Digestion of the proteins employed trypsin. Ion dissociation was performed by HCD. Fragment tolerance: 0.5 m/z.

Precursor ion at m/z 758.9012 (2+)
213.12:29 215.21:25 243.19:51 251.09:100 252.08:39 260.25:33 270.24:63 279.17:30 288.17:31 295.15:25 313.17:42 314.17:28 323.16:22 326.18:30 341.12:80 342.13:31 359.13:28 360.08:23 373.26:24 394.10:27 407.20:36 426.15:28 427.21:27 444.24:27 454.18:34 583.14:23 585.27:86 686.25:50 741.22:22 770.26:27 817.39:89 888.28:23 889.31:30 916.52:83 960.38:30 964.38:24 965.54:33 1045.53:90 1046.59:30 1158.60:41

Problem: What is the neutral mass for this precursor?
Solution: The neutral mass is 1515.788 Da, from (m/z − 1.00728) × 2.

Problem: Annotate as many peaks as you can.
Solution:
mz,ion
260.25,y2
373.26,y3
585.27,y5
686.25,y6
817.39,y7
916.52,y8
1045.53,y9
1158.60,y10
288.17,b3
359.13,b4
341.12,b4-18
454.18,b5-18
583.14,b6-18
444.24,a5
1046.59,y9 isotope

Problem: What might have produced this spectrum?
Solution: EGTALEVMTPDILK
Confidence: 99%

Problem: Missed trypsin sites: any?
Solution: No missed cleavages.

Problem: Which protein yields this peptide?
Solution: Iron(3+)-hydroxamate import ATP-binding protein FhuC (fhuC, P49938), residues 221 to 234.